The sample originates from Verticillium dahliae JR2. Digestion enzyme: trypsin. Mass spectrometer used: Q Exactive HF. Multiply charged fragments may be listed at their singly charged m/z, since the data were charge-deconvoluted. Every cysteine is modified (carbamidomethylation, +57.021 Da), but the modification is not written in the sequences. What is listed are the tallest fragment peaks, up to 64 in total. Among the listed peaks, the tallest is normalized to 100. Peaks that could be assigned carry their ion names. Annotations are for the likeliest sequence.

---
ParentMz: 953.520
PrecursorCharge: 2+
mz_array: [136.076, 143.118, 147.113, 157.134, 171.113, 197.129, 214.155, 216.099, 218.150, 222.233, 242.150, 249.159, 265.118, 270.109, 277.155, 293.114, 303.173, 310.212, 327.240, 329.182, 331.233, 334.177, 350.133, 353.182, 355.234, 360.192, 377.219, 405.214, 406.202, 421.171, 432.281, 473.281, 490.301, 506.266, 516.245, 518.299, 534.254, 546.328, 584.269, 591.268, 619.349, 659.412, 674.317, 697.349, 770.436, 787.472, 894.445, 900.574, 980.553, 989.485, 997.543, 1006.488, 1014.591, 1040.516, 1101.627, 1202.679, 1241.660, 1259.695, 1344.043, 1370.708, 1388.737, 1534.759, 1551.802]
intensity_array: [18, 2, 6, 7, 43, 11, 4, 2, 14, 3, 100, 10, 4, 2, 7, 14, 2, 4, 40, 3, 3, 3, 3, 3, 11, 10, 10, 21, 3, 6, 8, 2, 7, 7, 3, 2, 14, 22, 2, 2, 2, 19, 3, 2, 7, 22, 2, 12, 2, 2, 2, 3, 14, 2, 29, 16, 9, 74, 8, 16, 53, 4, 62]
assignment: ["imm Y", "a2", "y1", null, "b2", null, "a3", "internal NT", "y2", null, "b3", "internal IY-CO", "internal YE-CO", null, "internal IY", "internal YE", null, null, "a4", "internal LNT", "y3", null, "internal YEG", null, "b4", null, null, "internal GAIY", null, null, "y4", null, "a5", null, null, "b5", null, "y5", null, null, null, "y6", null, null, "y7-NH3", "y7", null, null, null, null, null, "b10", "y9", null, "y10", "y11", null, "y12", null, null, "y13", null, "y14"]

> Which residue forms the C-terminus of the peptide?
K (lysine).

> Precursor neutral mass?
A neutral mass of 1905.025 Da follows from (m/z − 1.00728) × 2.

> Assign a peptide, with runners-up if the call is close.
  IGAIYEGTSNIQLNTIAK, probability 99%

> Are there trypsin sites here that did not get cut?
No.

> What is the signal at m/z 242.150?
The signal at m/z 242.150 corresponds to b3, namely the first 3 residues (IGA), charge 1+.